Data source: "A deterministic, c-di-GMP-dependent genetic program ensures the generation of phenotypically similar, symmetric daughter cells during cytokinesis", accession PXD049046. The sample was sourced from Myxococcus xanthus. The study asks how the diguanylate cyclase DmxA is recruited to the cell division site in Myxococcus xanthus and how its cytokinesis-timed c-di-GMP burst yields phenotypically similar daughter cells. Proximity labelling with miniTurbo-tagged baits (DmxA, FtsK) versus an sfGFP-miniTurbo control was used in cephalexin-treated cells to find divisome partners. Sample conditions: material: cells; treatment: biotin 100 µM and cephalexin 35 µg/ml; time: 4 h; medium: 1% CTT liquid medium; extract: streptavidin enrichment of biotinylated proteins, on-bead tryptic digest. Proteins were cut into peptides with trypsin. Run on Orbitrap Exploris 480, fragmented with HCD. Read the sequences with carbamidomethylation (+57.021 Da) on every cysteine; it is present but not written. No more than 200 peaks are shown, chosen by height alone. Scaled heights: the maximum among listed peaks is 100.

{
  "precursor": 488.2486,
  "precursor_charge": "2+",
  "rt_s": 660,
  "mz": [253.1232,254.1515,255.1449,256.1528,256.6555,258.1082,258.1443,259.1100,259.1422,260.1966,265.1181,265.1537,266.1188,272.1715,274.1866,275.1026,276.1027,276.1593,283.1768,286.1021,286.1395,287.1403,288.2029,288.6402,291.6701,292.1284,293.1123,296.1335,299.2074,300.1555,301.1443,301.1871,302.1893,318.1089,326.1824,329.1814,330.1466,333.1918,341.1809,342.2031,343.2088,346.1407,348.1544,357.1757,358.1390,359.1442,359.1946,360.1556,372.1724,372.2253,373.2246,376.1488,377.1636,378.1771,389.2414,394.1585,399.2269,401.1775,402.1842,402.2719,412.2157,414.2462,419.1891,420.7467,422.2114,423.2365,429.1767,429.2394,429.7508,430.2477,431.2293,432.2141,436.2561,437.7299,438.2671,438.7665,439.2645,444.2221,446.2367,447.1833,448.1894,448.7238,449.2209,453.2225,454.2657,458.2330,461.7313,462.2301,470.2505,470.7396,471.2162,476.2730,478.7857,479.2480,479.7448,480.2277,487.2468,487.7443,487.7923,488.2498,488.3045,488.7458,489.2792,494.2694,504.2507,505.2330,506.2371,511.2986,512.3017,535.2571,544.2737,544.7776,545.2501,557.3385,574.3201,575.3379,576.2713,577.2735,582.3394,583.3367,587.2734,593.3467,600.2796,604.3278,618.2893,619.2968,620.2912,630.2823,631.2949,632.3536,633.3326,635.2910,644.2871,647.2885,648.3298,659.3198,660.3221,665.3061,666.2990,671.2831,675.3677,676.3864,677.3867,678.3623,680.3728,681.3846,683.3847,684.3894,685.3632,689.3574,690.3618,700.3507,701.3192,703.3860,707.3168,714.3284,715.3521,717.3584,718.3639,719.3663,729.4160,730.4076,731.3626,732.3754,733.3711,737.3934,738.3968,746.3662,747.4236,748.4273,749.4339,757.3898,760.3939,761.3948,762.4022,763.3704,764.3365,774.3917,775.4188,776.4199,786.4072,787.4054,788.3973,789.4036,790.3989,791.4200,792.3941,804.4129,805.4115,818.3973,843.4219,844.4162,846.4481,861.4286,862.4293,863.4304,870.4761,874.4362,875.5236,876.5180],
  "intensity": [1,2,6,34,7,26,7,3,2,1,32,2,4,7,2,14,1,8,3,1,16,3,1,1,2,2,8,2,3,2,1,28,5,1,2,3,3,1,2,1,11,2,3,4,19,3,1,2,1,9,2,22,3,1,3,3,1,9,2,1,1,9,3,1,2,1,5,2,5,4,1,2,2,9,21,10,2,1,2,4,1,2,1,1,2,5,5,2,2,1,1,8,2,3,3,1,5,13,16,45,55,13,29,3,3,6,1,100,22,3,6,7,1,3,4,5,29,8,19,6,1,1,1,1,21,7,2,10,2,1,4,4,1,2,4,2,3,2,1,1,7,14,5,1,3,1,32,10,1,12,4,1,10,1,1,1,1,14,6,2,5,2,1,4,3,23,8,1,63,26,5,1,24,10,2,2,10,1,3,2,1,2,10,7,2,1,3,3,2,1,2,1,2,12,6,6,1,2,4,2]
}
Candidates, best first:
1) EYTAPAAPR - 0.99
Precursor error: +0.5 ppm
Matched intensity: 30%
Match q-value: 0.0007
Peptide ends: one end was not made by the enzyme
Order not fixed by the main ion series: P8-R9
Peak identities: 272.1715 (y2), 343.2088 (y3), 414.2462 (y4), 511.2986 (y5), 256.1528 (y5++), 582.3394 (y6), 291.6701 (y6++), 683.3847 (y7), 846.4481 (y8), 293.1123 (b2), 394.1585 (b3), 255.1449 (y2-NH3), 326.1824 (y3-NH3), 494.2694 (y5-NH3), 333.1918 (y7-H2O++), 275.1026 (b2-H2O), 376.1488 (b3-H2O), 447.1833 (b4-H2O), 265.1181 (a2), 479.2480 (parent-H2O++), 488.2498 (parent++), 341.1809 (TAPA internal), 256.6555 (y5++ isotope), 266.1188 (a2 isotope), 448.1894 (b4-H2O isotope), 479.7448 (parent-H2O++ isotope), 512.3017 (y5 isotope), 684.3894 (y7 isotope)